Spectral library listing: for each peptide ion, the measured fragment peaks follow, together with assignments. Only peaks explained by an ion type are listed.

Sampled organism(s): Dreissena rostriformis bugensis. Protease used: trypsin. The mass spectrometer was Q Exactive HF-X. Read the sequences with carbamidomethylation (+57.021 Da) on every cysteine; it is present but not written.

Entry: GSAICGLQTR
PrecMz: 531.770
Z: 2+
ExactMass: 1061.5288
mzs: [101.07, 112.09, 133.04, 145.06, 158.09, 175.12, 188.10, 198.09, 216.10, 276.16, 301.19, 329.18, 331.14, 367.69, 387.20, 404.22, 517.30, 574.33, 717.33, 734.36, 847.44, 918.46]
intensities: [56, 40, 91, 45, 49, 310, 50, 442, 184, 53, 65, 50, 39, 62, 35, 67, 48, 443, 54, 999, 220, 43]
ann: ["Imm-Q", "Imm-R-NH3", "Imm-C(cam)", "b2", "y1-NH3", "y1", "a3", "b3-H2O", "b3", "y2", "a4", "b4", "int. ICG", "y6++", "y3-NH3", "y3", "y4", "y5", "y6-NH3", "y6", "y7", "y8"]
Match confidence: high

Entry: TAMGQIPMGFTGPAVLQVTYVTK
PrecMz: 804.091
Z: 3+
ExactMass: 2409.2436
mzs: [101.07, 104.05, 120.08, 129.10, 136.08, 147.11, 173.09, 226.12, 248.16, 286.12, 317.13, 325.19, 327.17, 347.23, 433.19, 442.27, 471.20, 489.21, 510.29, 584.29, 585.28, 602.30, 609.85, 611.34, 710.40, 821.43, 838.47, 896.47, 904.98, 951.56, 1050.61, 1218.71]
intensities: [325, 189, 999, 343, 461, 272, 248, 181, 379, 192, 390, 235, 214, 234, 167, 129, 158, 493, 314, 162, 129, 552, 205, 573, 412, 249, 635, 158, 186, 713, 346, 312]
ann: ["Imm-Q", "Imm-M", "Imm-F", "y1-H2O", "Imm-Y", "y1", "b2", "int. GPA", "y2", "b3-H2O", "int. MGQ", "int. GPAV", "int. TGPA", "y3", "int. PMGF", "int. LQVT", "b5-H2O", "b5", "y4", "b6-H2O", "b6-NH3", "b6", "y11++", "y5", "y6", "y7-NH3", "y7", "y17-NH3++", "y17++", "y8", "y9", "y11"]
Match confidence: high

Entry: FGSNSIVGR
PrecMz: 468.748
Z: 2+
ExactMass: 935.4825
mzs: [120.08, 158.09, 175.12, 177.10, 205.10, 215.11, 232.14, 270.18, 292.13, 297.16, 314.18, 315.17, 331.21, 386.21, 444.29, 531.33, 628.34, 645.37, 715.37, 732.40, 771.41, 772.40, 789.42]
intensities: [999, 69, 413, 143, 244, 44, 116, 39, 53, 50, 50, 43, 255, 61, 175, 261, 47, 192, 38, 292, 55, 74, 403]
ann: ["Imm-F", "y1-NH3", "y1", "a2", "b2", "y2-NH3", "y2", "int. IVG", "b3", "int. NSI-H2O", "y3-NH3", "int. NSI", "y3", "y8-H2O++", "y4", "y5", "y6-NH3", "y6", "y7-NH3", "y7", "y8-H2O", "y8-NH3", "y8"]
Match confidence: high

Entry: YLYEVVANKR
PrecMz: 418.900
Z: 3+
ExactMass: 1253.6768
mzs: [102.06, 136.08, 175.12, 249.16, 277.15, 294.18, 303.21, 343.72, 392.18, 399.24, 400.24, 406.20, 417.26, 488.29, 489.77, 587.37, 686.43, 797.47, 815.47]
intensities: [109, 999, 163, 324, 86, 48, 27, 34, 36, 45, 48, 24, 44, 230, 31, 240, 260, 25, 153]
ann: ["Imm-E", "Imm-Y", "y1", "a2", "b2", "y5++", "y2", "y6++", "int. YEV", "y7-H2O++", "y3-NH3", "int. LYE", "y3", "y4", "y8++", "y5", "y6", "y7-H2O", "y7"]
Match confidence: high

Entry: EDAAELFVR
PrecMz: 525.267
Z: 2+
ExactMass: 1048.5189
mzs: [102.06, 120.08, 158.09, 175.12, 217.08, 227.07, 245.08, 272.12, 274.19, 298.10, 316.12, 369.14, 421.26, 534.34, 645.36, 663.38, 734.42, 805.44, 920.49]
intensities: [300, 999, 114, 830, 424, 342, 221, 99, 165, 418, 116, 142, 502, 805, 105, 846, 611, 322, 114]
ann: ["a1", "Imm-F", "y1-NH3", "y1", "a2", "b2-H2O", "b2", "int. AAE", "y2", "b3-H2O", "b3", "b4-H2O", "y3", "y4", "y5-H2O", "y5", "y6", "y7", "y8"]
Match confidence: high